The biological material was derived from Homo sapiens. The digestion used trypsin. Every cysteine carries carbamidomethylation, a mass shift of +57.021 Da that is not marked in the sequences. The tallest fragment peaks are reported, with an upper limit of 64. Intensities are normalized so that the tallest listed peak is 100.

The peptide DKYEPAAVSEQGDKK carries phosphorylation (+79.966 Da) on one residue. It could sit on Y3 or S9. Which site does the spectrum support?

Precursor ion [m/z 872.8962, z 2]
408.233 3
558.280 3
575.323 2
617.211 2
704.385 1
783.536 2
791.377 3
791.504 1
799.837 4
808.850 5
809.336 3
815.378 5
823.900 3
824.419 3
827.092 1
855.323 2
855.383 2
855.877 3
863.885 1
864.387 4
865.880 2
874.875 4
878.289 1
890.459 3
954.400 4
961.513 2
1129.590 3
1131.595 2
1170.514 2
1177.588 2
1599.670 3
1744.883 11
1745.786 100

ion(s): y7 at 791.377, y8 at 890.459 and b8 at 954.400 | fits: Y3 | does not fit: S9. The modified residue is Y3: DKY(+79.97)EPAAVSEQGDKK.

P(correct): 99%
Interpreted peaks:
- y5, 575.323
- y7 +SE, 791.377
- y8 +V, 890.459
- y9 +A, 961.513
- y11 +PA, 1129.590
- y14²⁺ +KY(+79.97)E, 815.378
- b7, 855.323
- b8 +V, 954.400
- b14²⁺, 799.837
- y5-NH3, 558.280
- parent-H3PO4²⁺, 823.900
- parent-H2O²⁺, 863.885
- parent-NH3²⁺, 864.387